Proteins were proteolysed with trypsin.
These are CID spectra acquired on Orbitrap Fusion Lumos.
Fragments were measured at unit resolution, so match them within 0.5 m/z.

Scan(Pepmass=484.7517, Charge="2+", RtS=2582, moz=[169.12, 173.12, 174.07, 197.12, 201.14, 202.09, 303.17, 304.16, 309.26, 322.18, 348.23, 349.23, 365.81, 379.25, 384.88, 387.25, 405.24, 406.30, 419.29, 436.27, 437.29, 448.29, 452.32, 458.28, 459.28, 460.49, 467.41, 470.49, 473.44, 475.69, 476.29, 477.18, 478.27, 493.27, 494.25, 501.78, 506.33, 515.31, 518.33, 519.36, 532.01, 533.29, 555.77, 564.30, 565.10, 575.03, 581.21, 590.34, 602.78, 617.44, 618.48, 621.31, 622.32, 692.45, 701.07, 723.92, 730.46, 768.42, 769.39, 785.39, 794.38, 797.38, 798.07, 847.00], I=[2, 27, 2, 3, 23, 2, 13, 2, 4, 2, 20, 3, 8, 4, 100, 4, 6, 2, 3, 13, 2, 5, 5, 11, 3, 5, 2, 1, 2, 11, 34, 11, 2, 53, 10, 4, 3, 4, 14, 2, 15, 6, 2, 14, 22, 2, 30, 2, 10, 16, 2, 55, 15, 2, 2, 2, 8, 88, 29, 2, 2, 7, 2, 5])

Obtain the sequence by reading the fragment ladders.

The neutral mass of the precursor (m/z 484.7517, 2+) is 967.489 Da.

The y ladder begins at 19.018 (water plus a proton) and is read from the C-terminus:
y2 322.18: +303.16 = tentatively F + R, or M(+15.99) + R, order unknown
y3 379.25: +57.07 = G
y4 436.27: +57.02 = G
y5 493.27: +57.00 = G
y6 564.30: +71.03 = A
y7 621.31: +57.01 = G
y8 768.42: +147.11 = F
Gap between the last y ion and the whole peptide (MH+): 200.08 = tentatively A + E, or L/I + S, or T + V, order unknown

b fragments, read from the N-terminus, starting with one proton (1.007):
b2 201.14: +200.13 = tentatively A + E, or L/I + S, or T + V, order unknown
b3 348.23: +147.09 = F
b4 405.24: +57.01 = G
b? 533.29: +128.05 = tentatively K/Q, or A + G, order unknown
b? 590.34: +57.05 = G
b? 794.38: +204.04 = tentatively F + G, or G + M(+15.99), order unknown
Taking water and the last b ion from MH+ leaves 156.11 = R

Joining the ladders at b 794.38 and y 322.18: 147.06 = F

Together the steps give [200.13]FGAGGGFR, with each open stretch written as its mass.

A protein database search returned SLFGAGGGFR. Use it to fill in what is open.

200.13 = SL (calculated 200.116)
The peptide's calculated mass is 967.488 Da.

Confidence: 0.99
Annotation: y2 = 322.18; y3 = 379.25; y4 = 436.27; y5 = 493.27; y6 = 564.30; y7 = 621.31; y8 = 768.42; y8 2+ = 384.88; b2 = 201.14; b3 = 348.23; b4 = 405.24; b6 = 533.29; b7 = 590.34; b9 = 794.38; y4-NH3 = 419.29; b4-H2O = 387.25; b5-H2O = 458.28; b6-H2O = 515.31; a2 = 173.12; a5 = 448.29; parent-H2O 2+ = 475.69; b4 M+1 = 406.30; y4 M+1 = 437.29; b5-H2O M+1 = 459.28; y5 M+1 = 494.25; y7 M+1 = 622.32; y8 M+1 = 769.39